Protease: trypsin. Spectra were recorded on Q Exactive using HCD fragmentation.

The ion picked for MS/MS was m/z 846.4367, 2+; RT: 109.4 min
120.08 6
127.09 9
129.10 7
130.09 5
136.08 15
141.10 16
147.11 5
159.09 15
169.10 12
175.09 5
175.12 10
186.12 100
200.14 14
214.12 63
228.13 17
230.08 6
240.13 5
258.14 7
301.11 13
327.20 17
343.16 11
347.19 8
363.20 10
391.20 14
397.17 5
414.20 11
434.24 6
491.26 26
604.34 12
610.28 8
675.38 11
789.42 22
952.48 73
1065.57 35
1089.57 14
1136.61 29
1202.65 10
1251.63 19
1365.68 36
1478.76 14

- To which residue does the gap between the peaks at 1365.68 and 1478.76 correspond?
  With a residue mass of 113.08, leucine or isoleucine (L/I) matches the gap of 113.08.

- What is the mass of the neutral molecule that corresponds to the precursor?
  Applying (m/z − 1.00728) × 2 yields 1690.859 Da.

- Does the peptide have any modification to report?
  No, none to report.

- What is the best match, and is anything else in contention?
  * NVINDAIYNALGASTR: confident

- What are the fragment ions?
  136.08 -> imm(Y), 175.12 -> y1, 186.12 -> a2, 200.14 -> int(IN-CO), 214.12 -> b2, 228.13 -> int(IN), 230.08 -> int(ND), 301.11 -> int(NDA), 327.20 -> b3, 343.16 -> int(IND), 363.20 -> y3, 391.20 -> int(IYN), 414.20 -> int(INDA), 434.24 -> y4, 491.26 -> y5, 604.34 -> y6, 610.28 -> b6-NH3, 675.38 -> y7, 789.42 -> y8, 952.48 -> y9, 1065.57 -> y10, 1136.61 -> y11, 1251.63 -> y12, 1365.68 -> y13, 1478.76 -> y14